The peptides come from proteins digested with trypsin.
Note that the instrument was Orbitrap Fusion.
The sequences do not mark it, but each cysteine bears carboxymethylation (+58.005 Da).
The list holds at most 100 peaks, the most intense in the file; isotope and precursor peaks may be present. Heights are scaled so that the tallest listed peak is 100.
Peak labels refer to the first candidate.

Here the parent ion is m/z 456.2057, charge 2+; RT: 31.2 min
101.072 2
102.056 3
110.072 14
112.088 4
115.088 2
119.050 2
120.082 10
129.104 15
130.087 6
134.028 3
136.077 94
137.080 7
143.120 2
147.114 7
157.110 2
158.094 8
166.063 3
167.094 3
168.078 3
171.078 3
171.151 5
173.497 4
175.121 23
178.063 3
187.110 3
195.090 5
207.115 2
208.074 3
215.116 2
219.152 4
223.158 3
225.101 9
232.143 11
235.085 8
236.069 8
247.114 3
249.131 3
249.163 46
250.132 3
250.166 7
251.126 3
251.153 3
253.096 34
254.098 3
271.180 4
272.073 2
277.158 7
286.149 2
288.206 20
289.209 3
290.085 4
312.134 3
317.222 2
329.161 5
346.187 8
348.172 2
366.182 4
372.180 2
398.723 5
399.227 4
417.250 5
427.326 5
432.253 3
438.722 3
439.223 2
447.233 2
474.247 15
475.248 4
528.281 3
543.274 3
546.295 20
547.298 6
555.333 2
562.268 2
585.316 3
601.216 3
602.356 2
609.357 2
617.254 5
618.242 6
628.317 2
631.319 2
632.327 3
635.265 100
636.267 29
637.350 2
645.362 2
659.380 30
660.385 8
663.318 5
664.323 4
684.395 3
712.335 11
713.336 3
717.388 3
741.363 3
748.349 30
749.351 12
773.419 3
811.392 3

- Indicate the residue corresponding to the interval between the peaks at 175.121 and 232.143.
  Measured gap 57.022 versus residue mass 57.021: a match to glycine (G).

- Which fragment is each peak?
  175.12 is y1 +R, 232.14 is y2 +G, 346.19 is y3 +N, 474.25 is y4 +Q, 635.27 is y5 +C, 748.35 is y6 +L, 277.16 is b2 +YL, 157.11 is y1-H2O, 158.09 is y1-NH3, 215.12 is y2-NH3, 329.16 is y3-NH3, 618.24 is y5-NH3, 249.16 is a2, 290.09 is int. CQ, 101.07 is immonium Q, 112.09 is immonium R-NH3, 136.08 is immonium Y, 137.08 is immonium Y+i, 250.17 is a2+i, 475.25 is y4+i, 636.27 is y5+i, 749.35 is y6+i

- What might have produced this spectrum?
  YLCQNGR
Chance of being right: 0.99
Competing matches: none found
Probable second peptide in the scan: DHIEEIR, 2+, precursor 456.23. Ions: 253.10 is b2, 288.21 is y2, 366.18 is b3, 417.25 is y3, 546.30 is y4, 659.38 is y5